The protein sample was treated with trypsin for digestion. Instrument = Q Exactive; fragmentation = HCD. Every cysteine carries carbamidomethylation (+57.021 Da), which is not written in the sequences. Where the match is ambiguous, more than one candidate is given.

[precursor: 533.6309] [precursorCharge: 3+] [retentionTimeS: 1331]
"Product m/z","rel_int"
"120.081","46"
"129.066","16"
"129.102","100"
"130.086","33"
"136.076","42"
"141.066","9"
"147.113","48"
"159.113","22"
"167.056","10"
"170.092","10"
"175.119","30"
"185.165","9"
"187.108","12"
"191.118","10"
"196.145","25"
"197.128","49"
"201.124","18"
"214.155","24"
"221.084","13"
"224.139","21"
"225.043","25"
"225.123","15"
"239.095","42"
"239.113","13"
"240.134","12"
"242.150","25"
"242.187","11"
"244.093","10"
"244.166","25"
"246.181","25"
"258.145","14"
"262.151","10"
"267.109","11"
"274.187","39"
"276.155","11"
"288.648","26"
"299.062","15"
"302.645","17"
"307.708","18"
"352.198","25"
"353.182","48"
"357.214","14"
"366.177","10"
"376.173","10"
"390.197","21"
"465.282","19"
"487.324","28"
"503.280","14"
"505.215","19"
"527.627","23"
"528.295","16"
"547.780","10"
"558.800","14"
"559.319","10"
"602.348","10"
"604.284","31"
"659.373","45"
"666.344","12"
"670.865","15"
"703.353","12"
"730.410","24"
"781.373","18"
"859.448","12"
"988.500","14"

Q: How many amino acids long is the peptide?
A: Its length is 14 residues.

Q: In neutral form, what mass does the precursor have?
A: The calculation (m/z − 1.00728) × 3 returns 1597.871 Da.

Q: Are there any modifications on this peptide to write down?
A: Nope.

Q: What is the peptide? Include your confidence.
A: QLQLKEEAGDLQVK
How sure: confident, 99%

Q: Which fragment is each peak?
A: y1-H2O+ 129.102, b3-NH3+ 353.182, y1+ 147.113, y6+ 659.373, y1-NH3+ 130.086, y4+ 487.324, b3-H2O+ 352.198, y2+ 246.181, b2+ 242.150, y4++ 244.166, a2+ 214.155, y7+ 730.410, parent-H2O+++ 527.627, b2-H2O+ 224.139, b4-H2O+ 465.282, b2-NH3+ 225.123, y10++ 558.800, y9+ 988.500, y3-NH3+ 357.214, y8+ 859.448, b10-H2O++ 547.780, AGD internal 244.093, y5+ 602.348
Probably mixed in: THHEVVLDYLNEK, 3+, precursor 532.94. Ions: b2+ 239.113, y2+ 276.155, b3+ 376.173, y3+ 390.197, y4+ 503.280, b4+ 505.215, b5+ 604.284, y5+ 666.344, b6+ 703.353, y6+ 781.373